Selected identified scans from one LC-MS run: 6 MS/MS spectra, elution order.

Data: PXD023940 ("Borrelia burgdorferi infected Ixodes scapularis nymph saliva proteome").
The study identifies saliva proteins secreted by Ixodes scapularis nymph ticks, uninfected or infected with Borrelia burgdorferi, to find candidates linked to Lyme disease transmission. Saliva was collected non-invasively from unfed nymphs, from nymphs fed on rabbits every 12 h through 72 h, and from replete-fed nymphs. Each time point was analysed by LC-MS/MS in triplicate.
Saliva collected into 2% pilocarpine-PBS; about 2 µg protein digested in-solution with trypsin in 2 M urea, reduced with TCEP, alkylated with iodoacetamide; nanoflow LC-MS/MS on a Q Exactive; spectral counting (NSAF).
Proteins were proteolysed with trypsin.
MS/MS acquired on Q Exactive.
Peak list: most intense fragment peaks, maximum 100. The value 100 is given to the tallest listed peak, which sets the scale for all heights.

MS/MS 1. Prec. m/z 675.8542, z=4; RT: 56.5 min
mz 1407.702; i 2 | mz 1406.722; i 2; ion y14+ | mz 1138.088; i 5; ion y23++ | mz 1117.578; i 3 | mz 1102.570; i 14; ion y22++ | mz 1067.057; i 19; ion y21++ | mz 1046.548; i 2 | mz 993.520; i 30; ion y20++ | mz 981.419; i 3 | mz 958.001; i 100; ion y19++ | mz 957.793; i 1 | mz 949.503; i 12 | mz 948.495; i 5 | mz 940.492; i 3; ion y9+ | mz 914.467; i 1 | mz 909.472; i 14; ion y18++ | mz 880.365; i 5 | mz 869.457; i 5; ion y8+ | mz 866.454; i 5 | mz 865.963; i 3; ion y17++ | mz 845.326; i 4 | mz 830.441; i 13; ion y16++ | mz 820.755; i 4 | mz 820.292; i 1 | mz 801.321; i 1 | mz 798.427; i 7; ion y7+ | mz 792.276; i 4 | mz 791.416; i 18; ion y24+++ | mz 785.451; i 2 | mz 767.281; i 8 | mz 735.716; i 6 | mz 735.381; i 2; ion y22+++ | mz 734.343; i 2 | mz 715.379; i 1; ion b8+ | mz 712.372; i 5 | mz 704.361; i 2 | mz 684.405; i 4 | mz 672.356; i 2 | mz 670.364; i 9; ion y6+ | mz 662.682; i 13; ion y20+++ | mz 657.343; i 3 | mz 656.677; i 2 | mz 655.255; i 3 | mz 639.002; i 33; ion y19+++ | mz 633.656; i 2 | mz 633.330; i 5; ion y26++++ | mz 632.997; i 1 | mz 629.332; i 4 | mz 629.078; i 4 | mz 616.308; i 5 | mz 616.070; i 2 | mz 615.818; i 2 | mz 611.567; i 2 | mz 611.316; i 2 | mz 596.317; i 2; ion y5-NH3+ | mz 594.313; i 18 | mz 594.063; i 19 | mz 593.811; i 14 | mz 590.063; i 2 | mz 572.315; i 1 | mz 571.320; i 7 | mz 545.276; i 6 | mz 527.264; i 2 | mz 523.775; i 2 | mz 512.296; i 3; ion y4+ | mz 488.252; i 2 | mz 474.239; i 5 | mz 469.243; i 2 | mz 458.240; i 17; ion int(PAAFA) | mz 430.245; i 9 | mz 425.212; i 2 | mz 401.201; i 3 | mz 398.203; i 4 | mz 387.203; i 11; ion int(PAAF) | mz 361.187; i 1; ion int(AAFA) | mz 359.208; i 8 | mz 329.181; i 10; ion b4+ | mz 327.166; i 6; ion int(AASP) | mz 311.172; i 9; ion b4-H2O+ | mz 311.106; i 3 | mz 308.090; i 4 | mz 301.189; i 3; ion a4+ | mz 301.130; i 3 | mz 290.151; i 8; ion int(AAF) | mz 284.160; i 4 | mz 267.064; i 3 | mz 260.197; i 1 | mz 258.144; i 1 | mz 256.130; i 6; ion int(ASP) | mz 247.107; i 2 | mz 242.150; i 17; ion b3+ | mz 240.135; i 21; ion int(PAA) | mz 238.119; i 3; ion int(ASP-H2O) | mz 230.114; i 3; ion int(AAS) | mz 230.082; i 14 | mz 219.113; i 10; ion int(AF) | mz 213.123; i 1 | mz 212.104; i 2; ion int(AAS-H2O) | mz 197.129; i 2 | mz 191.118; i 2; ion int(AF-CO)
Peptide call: VAASPAAFAPSAPRPPSGQAAQGTHSIR - very high, 99%
PTMs: none; Chemical formula: C117H186N38O36; Precursor error: -0.6 ppm; Matched intensity: 63%

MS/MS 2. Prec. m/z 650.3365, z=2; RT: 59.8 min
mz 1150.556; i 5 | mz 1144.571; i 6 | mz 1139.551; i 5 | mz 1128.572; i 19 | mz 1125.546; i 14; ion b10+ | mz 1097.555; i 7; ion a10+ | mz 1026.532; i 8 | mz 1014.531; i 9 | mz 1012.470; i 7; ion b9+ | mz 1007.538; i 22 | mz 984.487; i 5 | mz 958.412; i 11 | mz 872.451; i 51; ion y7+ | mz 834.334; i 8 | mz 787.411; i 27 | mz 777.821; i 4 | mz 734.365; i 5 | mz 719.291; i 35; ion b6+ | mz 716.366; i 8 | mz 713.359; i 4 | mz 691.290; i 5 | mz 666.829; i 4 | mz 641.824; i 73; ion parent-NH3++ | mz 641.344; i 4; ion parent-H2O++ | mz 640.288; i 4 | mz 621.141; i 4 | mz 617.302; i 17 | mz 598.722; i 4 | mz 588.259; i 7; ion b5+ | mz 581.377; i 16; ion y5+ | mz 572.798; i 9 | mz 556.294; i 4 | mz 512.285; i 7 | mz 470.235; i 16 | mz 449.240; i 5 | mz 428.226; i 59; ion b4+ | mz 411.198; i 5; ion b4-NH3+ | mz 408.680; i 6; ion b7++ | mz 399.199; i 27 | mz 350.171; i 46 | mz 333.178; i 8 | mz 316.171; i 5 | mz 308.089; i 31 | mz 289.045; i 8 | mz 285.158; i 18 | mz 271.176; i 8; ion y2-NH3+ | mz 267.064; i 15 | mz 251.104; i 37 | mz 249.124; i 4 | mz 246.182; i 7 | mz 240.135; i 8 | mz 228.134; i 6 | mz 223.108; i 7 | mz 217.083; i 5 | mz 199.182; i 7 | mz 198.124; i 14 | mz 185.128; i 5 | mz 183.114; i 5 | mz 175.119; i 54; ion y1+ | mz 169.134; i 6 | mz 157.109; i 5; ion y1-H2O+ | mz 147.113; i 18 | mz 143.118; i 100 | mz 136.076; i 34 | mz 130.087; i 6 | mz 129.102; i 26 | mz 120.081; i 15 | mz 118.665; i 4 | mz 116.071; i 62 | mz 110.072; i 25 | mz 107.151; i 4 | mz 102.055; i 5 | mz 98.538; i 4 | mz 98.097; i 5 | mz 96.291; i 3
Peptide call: RVGDC[+57.0215]MPPVLR - very high, 99%
PTMs: carbamidomethylation on C5; Chemical formula: C54H94N18O15S2; Precursor error: -0.2 ppm; Matched intensity: 30%

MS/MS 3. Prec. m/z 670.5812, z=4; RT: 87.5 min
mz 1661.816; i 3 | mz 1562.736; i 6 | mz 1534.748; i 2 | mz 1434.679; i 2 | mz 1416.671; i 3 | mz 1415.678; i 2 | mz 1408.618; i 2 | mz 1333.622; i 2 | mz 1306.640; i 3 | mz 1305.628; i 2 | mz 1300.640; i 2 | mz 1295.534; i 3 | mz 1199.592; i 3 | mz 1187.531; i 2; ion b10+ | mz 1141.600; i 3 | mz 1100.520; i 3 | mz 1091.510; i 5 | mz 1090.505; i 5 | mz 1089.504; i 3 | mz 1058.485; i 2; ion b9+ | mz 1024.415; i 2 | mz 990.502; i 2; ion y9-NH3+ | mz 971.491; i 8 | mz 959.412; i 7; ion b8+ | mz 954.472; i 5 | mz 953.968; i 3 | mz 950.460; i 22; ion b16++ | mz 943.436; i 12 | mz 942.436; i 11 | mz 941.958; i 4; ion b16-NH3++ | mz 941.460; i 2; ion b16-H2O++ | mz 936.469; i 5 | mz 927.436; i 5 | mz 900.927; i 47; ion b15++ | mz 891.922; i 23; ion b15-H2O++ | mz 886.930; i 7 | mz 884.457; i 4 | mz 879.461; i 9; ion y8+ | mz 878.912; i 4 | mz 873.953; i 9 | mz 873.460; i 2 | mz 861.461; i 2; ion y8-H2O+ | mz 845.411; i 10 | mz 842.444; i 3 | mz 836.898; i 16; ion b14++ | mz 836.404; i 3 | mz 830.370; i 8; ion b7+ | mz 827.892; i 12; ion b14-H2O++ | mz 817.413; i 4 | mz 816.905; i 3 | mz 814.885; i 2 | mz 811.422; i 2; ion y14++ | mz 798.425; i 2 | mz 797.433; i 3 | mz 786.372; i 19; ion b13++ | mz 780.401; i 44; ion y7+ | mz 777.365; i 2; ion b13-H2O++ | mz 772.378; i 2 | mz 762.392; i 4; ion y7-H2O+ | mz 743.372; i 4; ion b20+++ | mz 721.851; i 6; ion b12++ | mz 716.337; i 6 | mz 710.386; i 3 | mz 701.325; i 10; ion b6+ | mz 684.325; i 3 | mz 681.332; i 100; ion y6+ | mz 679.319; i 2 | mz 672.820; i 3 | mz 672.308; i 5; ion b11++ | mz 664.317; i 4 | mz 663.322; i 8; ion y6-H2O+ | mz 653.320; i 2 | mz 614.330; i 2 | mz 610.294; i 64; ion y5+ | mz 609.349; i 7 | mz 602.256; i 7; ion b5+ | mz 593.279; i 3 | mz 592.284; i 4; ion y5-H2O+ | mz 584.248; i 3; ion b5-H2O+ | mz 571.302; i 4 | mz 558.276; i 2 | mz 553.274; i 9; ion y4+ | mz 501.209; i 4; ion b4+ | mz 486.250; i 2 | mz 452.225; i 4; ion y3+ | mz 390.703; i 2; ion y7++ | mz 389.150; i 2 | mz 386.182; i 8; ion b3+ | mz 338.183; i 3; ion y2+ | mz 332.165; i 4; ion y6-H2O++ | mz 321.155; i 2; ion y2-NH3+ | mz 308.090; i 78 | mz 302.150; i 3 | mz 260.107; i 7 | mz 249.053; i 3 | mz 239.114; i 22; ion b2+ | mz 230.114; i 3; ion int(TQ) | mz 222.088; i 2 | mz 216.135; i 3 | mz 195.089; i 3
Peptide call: THFDTVEEVERVETQVVAGTNYR - very high, 99%
PTMs: none; Chemical formula: C115H179N33O41; Precursor error: +0.8 ppm; Matched intensity: 62%

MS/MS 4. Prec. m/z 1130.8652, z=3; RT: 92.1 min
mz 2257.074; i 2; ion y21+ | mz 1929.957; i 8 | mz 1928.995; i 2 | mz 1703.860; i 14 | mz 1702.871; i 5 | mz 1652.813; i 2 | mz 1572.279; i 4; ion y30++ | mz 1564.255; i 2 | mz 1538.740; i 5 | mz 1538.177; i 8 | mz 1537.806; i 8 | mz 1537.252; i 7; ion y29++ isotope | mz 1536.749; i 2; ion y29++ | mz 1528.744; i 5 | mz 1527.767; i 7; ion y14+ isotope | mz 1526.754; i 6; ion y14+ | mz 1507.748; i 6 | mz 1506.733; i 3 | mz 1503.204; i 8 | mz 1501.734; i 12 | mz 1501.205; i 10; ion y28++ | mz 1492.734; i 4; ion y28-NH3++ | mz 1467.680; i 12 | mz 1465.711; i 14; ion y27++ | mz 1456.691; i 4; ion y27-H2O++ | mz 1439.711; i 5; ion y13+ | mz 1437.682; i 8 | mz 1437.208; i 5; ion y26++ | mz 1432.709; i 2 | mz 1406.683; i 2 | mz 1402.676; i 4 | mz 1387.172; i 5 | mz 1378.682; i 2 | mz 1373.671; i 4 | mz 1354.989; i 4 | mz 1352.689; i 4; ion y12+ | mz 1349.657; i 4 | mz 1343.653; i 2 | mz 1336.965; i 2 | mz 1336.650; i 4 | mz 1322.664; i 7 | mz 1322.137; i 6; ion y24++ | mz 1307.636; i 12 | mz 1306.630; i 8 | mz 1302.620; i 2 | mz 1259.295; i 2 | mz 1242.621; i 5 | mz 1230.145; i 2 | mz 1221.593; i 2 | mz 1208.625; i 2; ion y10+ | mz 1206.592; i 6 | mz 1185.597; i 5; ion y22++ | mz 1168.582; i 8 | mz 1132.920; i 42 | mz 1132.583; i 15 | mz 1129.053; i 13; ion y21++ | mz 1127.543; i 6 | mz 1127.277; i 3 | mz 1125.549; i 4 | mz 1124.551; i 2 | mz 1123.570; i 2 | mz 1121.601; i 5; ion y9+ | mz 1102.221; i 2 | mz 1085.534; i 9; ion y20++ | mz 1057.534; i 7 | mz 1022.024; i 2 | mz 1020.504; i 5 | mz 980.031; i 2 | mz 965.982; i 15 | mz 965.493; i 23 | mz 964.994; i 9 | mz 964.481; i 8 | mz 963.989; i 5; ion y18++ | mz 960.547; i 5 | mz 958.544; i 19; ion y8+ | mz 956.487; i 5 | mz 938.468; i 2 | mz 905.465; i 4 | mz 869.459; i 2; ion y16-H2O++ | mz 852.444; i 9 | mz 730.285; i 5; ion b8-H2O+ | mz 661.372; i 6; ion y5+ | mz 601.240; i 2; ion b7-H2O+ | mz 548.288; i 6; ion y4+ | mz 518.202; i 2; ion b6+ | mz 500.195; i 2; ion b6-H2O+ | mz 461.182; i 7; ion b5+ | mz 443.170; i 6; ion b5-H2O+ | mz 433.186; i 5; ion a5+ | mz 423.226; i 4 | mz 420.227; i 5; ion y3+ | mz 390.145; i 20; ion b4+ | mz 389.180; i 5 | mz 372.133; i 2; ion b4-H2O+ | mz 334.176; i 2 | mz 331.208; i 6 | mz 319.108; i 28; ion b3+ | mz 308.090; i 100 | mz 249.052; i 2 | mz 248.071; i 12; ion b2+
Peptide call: SC[+57.0215]AAAGTEC[+57.0215]LISGWGNTKSSGSSYPSLLQC[+57.0215]LK - very high, 99%
PTMs: carbamidomethylation on C2, carbamidomethylation on C9 and carbamidomethylation on C30; Chemical formula: C142H228N40O50S3; Precursor error: +1.4 ppm; Matched intensity: 34%

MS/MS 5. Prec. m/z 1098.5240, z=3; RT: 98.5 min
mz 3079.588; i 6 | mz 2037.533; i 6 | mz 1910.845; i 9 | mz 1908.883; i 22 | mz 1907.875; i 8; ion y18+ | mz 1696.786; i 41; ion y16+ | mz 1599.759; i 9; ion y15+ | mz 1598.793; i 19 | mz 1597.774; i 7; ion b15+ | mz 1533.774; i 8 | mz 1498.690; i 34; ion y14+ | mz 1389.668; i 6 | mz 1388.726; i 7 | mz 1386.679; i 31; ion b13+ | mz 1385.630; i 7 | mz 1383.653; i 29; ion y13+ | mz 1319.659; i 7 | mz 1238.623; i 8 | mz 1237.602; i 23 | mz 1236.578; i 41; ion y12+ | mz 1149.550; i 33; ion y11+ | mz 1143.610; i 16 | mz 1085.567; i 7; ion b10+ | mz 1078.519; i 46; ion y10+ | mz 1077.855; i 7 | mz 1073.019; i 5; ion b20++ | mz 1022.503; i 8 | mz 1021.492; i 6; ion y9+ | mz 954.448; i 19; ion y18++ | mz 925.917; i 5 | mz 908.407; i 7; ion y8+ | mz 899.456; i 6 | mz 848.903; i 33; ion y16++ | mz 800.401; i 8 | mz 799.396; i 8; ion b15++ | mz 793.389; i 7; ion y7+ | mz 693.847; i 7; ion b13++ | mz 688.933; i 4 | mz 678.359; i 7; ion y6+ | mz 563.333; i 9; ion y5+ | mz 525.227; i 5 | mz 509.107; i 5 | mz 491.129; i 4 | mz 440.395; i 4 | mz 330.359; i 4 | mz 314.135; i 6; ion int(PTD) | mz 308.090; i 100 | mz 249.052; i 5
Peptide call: LKGPPPSFNFGPM[+15.9949]PNPTDFSAGLDDDFLAGR - high, 90%
PTMs: oxidation on M13; Chemical formula: C149H217N37O46S; Precursor error: +0.1 ppm; Matched intensity: 56%

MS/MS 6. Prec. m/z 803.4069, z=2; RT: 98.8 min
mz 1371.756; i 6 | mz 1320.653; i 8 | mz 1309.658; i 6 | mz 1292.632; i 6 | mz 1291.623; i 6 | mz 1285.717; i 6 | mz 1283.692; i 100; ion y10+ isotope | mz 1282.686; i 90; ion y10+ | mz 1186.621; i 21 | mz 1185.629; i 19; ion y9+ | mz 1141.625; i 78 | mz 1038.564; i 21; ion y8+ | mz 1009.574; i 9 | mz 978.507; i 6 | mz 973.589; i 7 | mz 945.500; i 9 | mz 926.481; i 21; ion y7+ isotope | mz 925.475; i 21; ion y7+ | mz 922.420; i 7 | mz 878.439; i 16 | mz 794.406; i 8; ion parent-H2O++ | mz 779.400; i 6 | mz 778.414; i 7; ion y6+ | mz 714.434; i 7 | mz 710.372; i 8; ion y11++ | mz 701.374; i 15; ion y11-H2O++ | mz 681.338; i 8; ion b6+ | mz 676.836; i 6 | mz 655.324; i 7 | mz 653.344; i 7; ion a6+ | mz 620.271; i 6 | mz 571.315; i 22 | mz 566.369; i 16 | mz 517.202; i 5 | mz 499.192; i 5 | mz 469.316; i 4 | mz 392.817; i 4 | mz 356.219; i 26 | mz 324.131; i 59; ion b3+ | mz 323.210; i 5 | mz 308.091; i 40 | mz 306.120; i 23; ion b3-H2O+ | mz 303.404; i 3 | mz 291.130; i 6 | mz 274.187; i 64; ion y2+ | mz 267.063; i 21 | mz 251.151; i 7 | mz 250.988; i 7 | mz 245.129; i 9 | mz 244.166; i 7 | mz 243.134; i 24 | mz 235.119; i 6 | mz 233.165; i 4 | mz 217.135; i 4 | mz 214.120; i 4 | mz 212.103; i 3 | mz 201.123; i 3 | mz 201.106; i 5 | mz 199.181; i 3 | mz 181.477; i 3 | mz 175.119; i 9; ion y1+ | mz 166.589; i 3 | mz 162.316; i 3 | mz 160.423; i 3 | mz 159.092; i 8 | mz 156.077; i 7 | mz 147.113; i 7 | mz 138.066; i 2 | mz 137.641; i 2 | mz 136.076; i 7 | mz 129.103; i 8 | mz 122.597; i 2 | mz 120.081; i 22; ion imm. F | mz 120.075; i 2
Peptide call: ADHPFIFFIEDVR - very high, 99%
PTMs: none; Chemical formula: C77H108N18O20; Precursor error: +0.3 ppm; Matched intensity: 49%